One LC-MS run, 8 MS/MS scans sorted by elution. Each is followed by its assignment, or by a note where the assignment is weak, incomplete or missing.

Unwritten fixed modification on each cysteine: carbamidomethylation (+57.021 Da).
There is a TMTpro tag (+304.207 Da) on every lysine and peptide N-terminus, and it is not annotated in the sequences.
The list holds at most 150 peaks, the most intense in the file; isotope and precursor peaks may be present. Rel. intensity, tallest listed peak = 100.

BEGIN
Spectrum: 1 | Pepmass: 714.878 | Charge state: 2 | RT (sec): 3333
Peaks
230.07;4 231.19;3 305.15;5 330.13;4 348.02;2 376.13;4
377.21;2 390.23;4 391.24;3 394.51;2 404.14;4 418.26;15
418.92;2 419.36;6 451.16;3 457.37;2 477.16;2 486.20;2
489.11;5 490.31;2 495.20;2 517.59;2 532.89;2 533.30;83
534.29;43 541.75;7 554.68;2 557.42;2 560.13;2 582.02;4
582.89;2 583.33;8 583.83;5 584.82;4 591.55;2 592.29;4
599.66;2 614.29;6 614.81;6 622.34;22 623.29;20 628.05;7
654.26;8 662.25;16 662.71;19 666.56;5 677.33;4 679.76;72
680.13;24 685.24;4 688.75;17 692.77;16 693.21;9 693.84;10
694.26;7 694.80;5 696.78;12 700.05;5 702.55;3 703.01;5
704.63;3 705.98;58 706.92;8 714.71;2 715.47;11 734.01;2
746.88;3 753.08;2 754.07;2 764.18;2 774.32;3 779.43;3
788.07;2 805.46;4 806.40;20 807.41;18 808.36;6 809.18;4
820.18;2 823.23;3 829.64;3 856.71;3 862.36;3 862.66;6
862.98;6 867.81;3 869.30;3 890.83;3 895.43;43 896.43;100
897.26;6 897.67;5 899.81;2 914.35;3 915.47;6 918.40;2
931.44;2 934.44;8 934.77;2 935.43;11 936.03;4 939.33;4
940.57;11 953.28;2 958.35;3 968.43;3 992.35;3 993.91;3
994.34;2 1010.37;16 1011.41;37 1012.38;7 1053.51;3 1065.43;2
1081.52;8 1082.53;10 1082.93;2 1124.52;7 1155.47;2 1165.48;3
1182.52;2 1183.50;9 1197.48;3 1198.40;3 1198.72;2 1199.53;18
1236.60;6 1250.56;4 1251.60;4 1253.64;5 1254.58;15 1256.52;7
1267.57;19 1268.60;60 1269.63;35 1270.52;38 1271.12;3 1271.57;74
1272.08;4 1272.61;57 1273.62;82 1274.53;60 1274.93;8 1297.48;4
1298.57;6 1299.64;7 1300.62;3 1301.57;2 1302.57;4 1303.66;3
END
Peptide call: LDSGEQFTAR with an M+1 precursor, high
Mods: only the fixed ones
Formula: C55[13C]7H99N15[15N]2O21
Species: Streptomyces formicae
Residues the ladder does not order: S3-G4
Peak annotations: y5 at 622.34, y8 at 895.43, y9 at 1010.37, b1 at 418.26, b2 at 533.30, b4 at 677.33, b5 at 806.40, b6 at 934.44, b7 at 1081.52, b8 at 1182.52, b9 at 1253.64, y3-17 at 330.13, b9-17 at 1236.60, a1 at 390.23, a3 at 592.29

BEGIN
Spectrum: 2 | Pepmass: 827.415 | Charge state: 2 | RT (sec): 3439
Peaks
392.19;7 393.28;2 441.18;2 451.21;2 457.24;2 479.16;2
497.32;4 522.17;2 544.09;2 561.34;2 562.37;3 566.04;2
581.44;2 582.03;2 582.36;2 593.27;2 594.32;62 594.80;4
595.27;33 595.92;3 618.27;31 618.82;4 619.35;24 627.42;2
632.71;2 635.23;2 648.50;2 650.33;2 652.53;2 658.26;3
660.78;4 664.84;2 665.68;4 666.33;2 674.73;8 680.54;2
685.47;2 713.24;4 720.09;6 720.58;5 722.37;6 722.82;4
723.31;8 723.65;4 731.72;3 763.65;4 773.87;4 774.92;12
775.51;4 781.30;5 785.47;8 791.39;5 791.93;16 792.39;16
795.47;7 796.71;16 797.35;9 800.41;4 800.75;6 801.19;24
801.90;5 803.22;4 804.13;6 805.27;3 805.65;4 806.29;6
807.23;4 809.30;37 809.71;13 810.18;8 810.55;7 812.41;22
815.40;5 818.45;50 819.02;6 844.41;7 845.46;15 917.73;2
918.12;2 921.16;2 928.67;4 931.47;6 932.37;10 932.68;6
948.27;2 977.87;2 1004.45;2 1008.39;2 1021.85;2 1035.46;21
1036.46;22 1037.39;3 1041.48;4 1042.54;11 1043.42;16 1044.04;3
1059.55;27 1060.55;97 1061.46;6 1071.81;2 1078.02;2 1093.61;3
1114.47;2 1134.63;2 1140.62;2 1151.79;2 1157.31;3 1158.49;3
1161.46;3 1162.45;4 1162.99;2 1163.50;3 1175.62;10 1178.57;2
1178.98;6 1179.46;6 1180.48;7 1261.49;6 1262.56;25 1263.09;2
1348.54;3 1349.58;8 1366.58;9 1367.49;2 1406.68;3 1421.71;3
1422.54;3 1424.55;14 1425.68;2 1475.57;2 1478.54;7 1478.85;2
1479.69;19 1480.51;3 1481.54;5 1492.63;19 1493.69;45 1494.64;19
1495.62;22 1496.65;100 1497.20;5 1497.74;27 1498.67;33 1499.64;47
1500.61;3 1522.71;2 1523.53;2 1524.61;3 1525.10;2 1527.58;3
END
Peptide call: SSDQSPEGSWIR with an M+1 precursor, high
Mods: only the fixed ones
Formula: C64[13C]7H110N18[15N]2O25
Species: Streptomyces formicae
Residues the ladder does not order: P6-E7, W10-R12
Peak annotations: y4 at 561.34, y5 at 618.27, y7 at 844.41, y8 at 931.47, y9 at 1059.55, y11 at 1261.49, b1 at 392.19, b2 at 479.16, b3 at 594.32, b4 at 722.37, b5 at 809.30, b7 at 1035.46, b9 at 1179.46, y9-18 at 1041.48, y9-17 at 1042.54, b5-18 at 791.39, b5-17 at 792.39, b9-18 at 1161.46, b9-17 at 1162.45, b10-17 at 1348.54, a5 at 781.30, b1 13C at 393.28

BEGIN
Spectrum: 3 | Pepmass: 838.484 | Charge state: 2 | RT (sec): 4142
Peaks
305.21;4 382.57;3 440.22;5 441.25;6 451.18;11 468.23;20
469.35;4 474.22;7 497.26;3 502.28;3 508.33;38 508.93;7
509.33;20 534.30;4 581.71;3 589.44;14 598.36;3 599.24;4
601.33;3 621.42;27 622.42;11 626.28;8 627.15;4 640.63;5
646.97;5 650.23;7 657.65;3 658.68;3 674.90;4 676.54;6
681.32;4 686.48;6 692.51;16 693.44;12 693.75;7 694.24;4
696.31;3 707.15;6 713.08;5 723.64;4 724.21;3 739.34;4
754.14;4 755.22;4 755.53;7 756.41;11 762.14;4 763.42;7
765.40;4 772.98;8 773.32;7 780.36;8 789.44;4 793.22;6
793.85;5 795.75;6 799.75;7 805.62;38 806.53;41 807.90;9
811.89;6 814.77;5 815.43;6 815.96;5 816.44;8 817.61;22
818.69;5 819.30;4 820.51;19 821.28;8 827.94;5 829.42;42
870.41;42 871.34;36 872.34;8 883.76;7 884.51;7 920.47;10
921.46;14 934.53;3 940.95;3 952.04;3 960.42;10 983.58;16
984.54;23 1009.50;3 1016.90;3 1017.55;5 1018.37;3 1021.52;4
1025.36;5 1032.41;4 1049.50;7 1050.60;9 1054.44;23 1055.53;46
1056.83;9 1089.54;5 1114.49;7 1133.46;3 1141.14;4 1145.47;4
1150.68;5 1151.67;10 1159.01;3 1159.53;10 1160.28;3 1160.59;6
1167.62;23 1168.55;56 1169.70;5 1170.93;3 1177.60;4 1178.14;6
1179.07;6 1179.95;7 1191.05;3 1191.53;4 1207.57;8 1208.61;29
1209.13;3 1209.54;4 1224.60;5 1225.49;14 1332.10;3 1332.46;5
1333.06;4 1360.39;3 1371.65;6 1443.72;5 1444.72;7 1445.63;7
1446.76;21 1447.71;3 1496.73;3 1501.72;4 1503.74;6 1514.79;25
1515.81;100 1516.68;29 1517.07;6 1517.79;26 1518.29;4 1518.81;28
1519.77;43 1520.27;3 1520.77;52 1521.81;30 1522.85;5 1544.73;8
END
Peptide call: YGTEDLALGK with an M+1 precursor, high
Mods: only the fixed ones
Formula: C63[13C]14H125N13[15N]4O23
Species: Streptomyces formicae
Residues the ladder does not order: none
Peak annotations: y1 at 451.18, y2 at 508.33, y3 at 621.42, y4 at 692.51, y5 at 805.62, y6 at 920.47, y8 at 1150.68, b1 at 468.23, b3 at 626.28, b5 at 870.41, b6 at 983.58, b7 at 1054.44, b8 at 1167.62, b9 at 1224.60, a1 at 440.22, a2 at 497.26, a3 at 598.36, p-18^2 at 829.42, b1 13C at 469.35, y3 13C at 622.42, b3 13C at 627.15

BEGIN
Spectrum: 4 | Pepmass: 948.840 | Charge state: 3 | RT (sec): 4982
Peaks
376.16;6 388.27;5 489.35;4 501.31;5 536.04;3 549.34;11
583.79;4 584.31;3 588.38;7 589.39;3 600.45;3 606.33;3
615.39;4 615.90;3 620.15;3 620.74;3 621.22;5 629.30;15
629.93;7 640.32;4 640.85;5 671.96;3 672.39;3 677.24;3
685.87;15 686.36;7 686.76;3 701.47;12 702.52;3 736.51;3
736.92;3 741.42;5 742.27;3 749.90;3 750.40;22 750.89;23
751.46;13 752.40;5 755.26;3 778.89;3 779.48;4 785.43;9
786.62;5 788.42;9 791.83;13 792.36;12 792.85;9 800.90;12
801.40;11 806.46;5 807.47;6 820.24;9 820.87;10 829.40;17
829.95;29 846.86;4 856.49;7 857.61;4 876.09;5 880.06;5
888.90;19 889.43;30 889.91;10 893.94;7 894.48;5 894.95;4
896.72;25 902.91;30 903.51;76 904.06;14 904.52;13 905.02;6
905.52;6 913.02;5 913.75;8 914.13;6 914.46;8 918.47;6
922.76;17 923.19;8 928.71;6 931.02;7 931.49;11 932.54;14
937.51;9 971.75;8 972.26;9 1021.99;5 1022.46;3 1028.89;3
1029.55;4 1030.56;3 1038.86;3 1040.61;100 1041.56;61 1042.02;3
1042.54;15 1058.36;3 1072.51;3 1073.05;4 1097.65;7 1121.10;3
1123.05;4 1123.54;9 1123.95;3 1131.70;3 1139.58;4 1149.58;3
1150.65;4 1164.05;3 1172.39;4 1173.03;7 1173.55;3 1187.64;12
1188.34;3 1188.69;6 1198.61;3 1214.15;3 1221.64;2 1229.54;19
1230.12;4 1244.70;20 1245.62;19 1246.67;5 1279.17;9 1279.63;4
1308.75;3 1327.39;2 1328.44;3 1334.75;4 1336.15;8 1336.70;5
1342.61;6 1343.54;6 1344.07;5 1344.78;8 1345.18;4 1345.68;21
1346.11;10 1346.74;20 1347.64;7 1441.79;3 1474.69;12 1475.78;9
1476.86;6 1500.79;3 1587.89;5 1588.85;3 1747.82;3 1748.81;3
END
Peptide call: ALVLSN[+0.9840]GHCLETGFPSAGQVIVNR, high
Mods: deamidation on N6
Formula: C118[13C]7H203N33[15N]2O38S
Species: Streptomyces formicae
Residues the ladder does not order: G7-H8, P15-S16, G18-Q19, N23-R24
Peak annotations: y3 at 388.27, y4 at 501.31, y5 at 600.45, y7 at 785.43, y8 at 856.49, y10 at 1040.61, y11 at 1187.64, y12 at 1244.70, y13 at 1345.68, y14 at 1474.69, y15 at 1587.89, y16 at 1747.82, b1 at 376.16, b2 at 489.35, b3 at 588.38, b4 at 701.47, b5 at 788.42, b6 at 903.51, b8 at 1097.65, b8^2 at 549.34, b10^2 at 685.87, b11^2 at 750.89, b12^2 at 800.90, b13^2 at 829.40, b14^2 at 902.91, b19^2 at 1123.54, b22^2 at 1279.17, b12-18^2 at 791.83, a7 at 932.54, b9^2 or y17^3 at 629.30, b21^2 or a9 at 1229.54, b3 13C at 589.39, b4 13C at 702.52, y7 13C at 786.62, y8 13C at 857.61, y10 13C at 1041.56, y12 13C at 1245.62, y14 13C at 1475.78, y15 13C at 1588.85, y16 13C at 1748.81

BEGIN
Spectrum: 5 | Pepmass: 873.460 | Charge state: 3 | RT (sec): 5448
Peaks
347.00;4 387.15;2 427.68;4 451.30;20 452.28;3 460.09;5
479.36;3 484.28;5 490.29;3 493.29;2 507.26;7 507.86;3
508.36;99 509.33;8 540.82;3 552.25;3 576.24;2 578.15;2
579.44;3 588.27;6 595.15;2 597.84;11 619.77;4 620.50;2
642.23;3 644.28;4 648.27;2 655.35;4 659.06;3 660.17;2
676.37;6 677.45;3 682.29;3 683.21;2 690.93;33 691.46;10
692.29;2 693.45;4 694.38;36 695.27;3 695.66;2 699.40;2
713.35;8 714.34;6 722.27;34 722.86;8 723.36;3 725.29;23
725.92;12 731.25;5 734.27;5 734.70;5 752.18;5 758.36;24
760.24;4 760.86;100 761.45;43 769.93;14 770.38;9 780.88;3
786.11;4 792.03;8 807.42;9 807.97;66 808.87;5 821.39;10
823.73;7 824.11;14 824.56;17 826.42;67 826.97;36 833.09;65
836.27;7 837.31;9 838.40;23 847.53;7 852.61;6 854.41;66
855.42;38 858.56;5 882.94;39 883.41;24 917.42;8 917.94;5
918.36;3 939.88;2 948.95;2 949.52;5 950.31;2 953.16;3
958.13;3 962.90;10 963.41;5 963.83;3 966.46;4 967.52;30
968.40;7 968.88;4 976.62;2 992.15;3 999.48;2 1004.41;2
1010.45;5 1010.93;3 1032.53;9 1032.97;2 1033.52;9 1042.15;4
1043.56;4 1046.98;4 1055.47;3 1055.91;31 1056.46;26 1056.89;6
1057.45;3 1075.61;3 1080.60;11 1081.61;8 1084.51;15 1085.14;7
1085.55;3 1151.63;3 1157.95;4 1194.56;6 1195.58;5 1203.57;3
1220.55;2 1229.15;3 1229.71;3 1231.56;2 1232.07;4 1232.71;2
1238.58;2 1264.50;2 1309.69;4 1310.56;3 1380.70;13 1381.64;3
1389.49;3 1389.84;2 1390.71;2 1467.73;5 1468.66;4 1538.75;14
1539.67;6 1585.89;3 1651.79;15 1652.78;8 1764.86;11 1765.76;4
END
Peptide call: STTGAPFDLDASALLCN[+0.9840]AGK, high
Mods: deamidation on N17
Formula: C101[13C]14H186N24[15N]4O38S
Species: Streptomyces formicae
Residues the ladder does not order: S1-T2, T3-A5, P6-F7, D8-L9, D10-A11
Peak annotations: y1 at 451.30, y2 at 508.36, y3 at 579.44, y4 at 694.38, y5 at 854.41, y6 at 967.52, y7 at 1080.60, y8 at 1151.63, y9 at 1238.58, y13^2 at 826.97, y15^2 at 948.95, b2 at 493.29, b5 at 722.27, b7 at 966.46, b9 at 1194.56, b9^2 at 597.84, b11 at 1380.70, b11^2 at 690.93, b12 at 1467.73, b13 at 1538.75, b13^2 at 770.38, b14 at 1651.79, b14^2 at 826.42, b15 at 1764.86, b15^2 at 882.94, b16^2 at 962.90, b18^2 at 1055.91, b19^2 at 1084.51, y2-18 at 490.29, y4-18 at 676.37, y5-17 at 837.31, b12-18^2 at 725.29, y1 13C at 452.28, y2 13C at 509.33, y4 13C at 695.27, y5 13C at 855.42, y6 13C at 968.40, b9 13C at 1195.58, b11 13C at 1381.64, b12 13C at 1468.66, b13 13C at 1539.67, b15 13C at 1765.76

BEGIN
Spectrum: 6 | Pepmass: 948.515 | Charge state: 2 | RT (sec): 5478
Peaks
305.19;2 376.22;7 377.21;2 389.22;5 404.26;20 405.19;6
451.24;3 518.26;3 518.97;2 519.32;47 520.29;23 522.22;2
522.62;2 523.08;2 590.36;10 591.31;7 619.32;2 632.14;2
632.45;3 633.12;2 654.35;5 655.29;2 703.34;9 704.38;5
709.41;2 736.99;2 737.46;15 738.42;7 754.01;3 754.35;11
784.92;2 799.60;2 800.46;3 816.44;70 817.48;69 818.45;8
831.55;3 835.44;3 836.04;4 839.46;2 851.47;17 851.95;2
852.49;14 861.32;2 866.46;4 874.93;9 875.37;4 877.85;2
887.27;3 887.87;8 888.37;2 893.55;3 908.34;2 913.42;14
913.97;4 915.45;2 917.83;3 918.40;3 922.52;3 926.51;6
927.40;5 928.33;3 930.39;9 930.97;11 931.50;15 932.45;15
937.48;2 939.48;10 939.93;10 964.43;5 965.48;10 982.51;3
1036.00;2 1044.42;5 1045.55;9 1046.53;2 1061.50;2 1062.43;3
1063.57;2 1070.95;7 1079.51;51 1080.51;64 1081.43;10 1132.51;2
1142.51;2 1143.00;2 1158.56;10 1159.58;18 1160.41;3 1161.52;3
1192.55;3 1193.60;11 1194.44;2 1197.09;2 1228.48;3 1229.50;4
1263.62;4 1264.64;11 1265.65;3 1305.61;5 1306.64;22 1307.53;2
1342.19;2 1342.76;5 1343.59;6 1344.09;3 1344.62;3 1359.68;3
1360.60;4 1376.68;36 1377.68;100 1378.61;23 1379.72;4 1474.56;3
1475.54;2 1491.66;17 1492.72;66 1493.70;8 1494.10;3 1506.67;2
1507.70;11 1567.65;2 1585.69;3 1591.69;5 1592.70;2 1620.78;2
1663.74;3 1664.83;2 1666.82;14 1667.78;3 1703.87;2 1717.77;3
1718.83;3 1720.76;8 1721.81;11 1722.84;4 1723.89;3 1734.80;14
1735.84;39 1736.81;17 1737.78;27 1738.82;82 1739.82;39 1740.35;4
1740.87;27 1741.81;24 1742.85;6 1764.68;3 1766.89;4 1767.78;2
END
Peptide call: VDAFN[+0.9840]IDLANELTR, low or VDAFNIDLANELTR with an M+1 precursor, low
Deamidation and a 13C precursor both add about 1 Da.
Peak annotations for the leading candidate: y3 at 389.22, y4 at 518.26, y5 at 632.45, y6 at 703.34, y7 at 816.44, y8 at 931.50, y10 at 1159.58, y11 at 1306.64, y12 at 1377.68, y13 at 1492.72, b1 at 404.26, b2 at 519.32, b3 at 590.36, b4 at 737.46, b6 at 965.48, b7 at 1080.51, b8 at 1193.60, b9 at 1264.64, b11 at 1507.70, b12 at 1620.78, b13 at 1721.81, y8-18 at 913.42, y10-17 at 1142.51, y12-18 at 1359.68, b5-17 at 835.44, b7-18 at 1062.43, b13-18 at 1703.87, a1 at 376.22, a4 at 709.41, a6 at 937.48, p-18^2 at 939.48, b1 13C at 405.19, y6 13C at 704.38, b4 13C at 738.42, b7 13C at 1081.43, y10 13C at 1160.41, b8 13C at 1194.44, b9 13C at 1265.65, y11 13C at 1307.53, y13 13C at 1493.70, b13 13C at 1722.84

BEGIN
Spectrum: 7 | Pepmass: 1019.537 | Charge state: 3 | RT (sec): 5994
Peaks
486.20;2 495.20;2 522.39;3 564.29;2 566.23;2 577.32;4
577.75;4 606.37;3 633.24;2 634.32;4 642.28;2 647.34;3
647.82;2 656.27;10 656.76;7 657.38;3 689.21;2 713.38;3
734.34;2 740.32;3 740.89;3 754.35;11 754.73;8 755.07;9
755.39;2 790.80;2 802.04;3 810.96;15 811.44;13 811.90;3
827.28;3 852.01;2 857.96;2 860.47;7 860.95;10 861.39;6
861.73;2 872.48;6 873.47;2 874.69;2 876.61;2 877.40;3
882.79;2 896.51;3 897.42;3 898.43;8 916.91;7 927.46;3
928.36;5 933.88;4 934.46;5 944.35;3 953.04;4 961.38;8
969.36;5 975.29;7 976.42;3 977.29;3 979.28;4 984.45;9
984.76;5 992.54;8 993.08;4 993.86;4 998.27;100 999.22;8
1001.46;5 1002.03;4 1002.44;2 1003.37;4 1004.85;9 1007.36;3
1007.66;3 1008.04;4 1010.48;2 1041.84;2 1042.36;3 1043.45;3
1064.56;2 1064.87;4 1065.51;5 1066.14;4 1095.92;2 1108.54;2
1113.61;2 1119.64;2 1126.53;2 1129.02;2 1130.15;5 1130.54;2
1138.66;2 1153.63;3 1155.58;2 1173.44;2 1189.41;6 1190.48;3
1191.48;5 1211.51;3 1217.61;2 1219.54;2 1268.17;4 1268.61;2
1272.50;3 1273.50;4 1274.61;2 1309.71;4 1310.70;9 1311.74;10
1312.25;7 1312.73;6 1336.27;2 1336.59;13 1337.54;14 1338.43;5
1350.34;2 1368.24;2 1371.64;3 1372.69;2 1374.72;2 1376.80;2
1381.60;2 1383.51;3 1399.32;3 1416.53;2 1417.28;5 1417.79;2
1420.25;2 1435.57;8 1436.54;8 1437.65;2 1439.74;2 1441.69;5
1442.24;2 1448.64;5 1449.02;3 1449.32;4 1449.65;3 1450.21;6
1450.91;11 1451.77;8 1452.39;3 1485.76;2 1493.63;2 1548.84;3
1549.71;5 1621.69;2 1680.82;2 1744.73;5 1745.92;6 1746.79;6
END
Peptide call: EKASEGTPVIVFFDEM[+15.9949]ESLFR with an M+1 precursor, high
Mods: oxidation on M16
Formula: C126[13C]14H217N27[15N]4O42S
Species: Streptomyces formicae
Residues the ladder does not order: E1-E5, G6-T7, P8-V9, E15-E17, S18-R21
Peak annotations: y4 at 522.39, y7 at 927.46, y8 at 1042.36, y10 at 1336.59, y11 at 1435.57, y12 at 1548.84, b5 at 1153.63, b7^2 at 656.27, b9^2 at 754.35, b10^2 at 810.96, b11^2 at 860.95, b13-18^2 at 998.27, b7 or y20^2 at 1311.74, y11 13C at 1436.54

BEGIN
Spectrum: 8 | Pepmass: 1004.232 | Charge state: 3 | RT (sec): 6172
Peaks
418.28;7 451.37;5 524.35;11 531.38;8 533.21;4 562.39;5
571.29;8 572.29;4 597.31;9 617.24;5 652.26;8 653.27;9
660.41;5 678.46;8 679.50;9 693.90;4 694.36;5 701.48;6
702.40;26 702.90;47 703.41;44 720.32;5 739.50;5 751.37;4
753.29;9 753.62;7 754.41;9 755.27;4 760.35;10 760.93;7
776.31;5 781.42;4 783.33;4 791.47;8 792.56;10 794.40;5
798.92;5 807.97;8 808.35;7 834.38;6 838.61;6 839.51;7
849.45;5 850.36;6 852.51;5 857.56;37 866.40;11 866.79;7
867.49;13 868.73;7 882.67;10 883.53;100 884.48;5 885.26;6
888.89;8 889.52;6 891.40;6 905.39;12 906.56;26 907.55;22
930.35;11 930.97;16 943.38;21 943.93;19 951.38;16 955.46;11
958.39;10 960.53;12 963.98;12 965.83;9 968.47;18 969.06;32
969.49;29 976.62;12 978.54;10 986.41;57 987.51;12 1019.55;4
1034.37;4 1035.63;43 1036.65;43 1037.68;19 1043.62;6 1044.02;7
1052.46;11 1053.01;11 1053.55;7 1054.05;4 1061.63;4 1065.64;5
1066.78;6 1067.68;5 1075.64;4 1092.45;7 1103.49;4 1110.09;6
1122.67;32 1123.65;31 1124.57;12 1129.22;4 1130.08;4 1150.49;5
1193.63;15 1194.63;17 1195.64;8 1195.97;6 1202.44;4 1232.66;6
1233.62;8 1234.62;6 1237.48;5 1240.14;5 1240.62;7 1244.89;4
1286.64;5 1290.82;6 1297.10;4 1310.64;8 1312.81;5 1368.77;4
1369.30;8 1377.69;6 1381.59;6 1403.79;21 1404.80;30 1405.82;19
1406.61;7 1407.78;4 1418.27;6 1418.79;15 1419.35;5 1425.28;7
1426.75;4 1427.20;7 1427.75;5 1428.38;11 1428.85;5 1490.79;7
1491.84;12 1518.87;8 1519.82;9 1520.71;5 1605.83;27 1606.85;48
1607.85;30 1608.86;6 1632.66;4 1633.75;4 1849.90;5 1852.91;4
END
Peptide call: LLFLDEPTSGLDPLAGAQLTQHLVR with an M+2 precursor, medium or LLFLDEPTSGLDPLAGAQLTQ[+0.9840]HLVR with an M+1 precursor, very low
Deamidation and a 13C precursor both add about 1 Da.
Species: Streptomyces formicae
Peak annotations for the leading candidate: y4 at 524.35, y6 at 753.29, y7 at 866.40, y9 at 1065.64, y10 at 1122.67, y11 at 1193.63, y11^2 at 597.31, y13 at 1403.79, y13^2 at 702.90, y14 at 1518.87, y14^2 at 760.35, y20^2 at 1052.46, b1 at 418.28, b2 at 531.38, b3 at 678.46, b4 at 791.47, b5 at 906.56, b6 at 1035.63, b8 at 1233.62, b10 at 1377.69, b11 at 1490.79, b12 at 1605.83, b15^2 at 943.93, y7-17 at 849.45, y8-18 at 976.62, y19-18^2 at 978.54, b3-18 at 660.41, b8 13C at 1234.62, y14 13C at 1519.82

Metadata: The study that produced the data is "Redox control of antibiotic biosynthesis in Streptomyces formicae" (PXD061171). The sample comes from Streptomyces formicae. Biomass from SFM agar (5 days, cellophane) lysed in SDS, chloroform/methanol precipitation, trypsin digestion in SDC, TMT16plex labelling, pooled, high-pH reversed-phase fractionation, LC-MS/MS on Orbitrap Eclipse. Conditions of this sample: material: whole-cell biomass; medium: SFM agar; time: 5 days growth. Protein digestion was performed with trypsin. How were the spectra acquired? On Orbitrap Eclipse, using CID. MS2 resolution: low (0.5 m/z tolerance).